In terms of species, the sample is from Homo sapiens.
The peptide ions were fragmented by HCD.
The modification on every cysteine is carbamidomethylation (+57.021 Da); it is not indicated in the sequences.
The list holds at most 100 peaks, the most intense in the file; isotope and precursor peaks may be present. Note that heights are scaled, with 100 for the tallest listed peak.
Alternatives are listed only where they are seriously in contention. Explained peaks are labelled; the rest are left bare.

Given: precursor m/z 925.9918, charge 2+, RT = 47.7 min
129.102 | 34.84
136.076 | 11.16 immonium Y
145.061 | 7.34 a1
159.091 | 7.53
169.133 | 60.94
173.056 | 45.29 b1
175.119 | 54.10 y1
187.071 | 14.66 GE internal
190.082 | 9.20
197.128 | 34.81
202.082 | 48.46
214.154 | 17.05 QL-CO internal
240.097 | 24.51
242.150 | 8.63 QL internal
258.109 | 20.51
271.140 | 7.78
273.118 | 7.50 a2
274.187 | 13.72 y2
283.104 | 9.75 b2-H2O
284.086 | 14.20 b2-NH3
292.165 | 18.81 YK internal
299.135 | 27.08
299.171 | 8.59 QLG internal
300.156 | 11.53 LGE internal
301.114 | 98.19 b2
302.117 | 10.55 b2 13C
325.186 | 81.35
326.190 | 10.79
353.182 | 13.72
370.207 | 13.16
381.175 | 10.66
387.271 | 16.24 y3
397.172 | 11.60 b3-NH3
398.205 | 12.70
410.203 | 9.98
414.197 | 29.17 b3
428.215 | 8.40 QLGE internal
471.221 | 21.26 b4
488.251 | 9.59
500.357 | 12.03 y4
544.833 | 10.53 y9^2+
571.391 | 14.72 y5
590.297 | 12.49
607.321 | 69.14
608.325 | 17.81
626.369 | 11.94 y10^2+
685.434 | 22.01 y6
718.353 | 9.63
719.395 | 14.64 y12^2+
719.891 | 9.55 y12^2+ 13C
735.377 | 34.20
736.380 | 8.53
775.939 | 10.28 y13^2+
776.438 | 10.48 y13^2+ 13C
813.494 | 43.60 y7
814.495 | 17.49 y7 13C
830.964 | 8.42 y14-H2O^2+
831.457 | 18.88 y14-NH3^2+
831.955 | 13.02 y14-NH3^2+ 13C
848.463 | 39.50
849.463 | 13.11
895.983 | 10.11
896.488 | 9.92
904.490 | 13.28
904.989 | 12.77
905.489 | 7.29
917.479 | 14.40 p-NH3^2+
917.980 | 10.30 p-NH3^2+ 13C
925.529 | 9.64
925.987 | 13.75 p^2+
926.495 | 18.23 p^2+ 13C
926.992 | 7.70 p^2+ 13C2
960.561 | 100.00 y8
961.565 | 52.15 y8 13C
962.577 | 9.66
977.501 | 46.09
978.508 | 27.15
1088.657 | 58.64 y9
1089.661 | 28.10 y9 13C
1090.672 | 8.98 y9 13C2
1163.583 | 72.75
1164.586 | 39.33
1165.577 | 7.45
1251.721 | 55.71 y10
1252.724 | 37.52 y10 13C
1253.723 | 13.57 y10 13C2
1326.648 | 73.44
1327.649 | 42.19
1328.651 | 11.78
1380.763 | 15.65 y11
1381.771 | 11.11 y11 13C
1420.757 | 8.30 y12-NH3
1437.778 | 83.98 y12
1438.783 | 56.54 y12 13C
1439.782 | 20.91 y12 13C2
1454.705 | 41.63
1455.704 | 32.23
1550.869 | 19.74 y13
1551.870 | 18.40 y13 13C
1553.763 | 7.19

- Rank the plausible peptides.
  [+43.0058]-EQLGEYKFQNALLVR, very high, 99%
Another precursor seems to contribute: SNPVQYWEIQPSTFR, 2+, precursor 926.46. Ions: 202.082 b2; 299.135 b3; 398.205 b4; 607.321 y5; 735.377 y6; 848.463 y7; 977.501 y8; 1163.583 y9; 1326.648 y10; 1454.705 y11